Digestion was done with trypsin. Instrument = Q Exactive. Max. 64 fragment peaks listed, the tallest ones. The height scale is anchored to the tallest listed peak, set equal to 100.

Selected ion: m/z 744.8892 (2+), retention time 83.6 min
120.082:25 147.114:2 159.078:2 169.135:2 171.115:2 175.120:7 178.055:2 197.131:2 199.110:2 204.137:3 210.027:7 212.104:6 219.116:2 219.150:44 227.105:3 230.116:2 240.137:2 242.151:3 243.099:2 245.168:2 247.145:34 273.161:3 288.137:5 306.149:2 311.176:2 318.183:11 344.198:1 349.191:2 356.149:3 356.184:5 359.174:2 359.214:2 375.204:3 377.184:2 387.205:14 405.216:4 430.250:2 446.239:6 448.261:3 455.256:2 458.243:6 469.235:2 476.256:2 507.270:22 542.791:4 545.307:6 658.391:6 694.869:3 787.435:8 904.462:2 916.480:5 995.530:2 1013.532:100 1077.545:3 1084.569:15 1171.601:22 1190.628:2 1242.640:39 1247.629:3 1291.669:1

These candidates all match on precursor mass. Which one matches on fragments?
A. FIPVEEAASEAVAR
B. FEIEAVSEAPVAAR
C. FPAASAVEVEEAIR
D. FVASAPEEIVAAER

The answer is D. b and y ions matched in the spectrum: 2 for A, 1 for B, 2 for C and 17 for D.

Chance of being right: 0.99
Annotated peaks: y1 (175.120); y3 (375.204); y4 (446.239); y5 (545.307); y6 (658.391); y7 (787.435); y8 (916.480); y9 (1013.532); y9++ (507.270); y10 (1084.569); y10++ (542.791); y11 (1171.601); y12 (1242.640); b2 (247.145); b3 (318.183); b4 (405.216); b5 (476.256); y9-H2O (995.530); b4-H2O (387.205); b5-H2O (458.243); a2 (219.150); a5 (448.261); int AS (159.078); int VA (171.115); int PE-CO (199.110); int ASA-H2O (212.104); int PE (227.105); int ASA (230.116); int VAA (242.151); int PEE (356.149); int PEEI (469.235); imm F (120.082)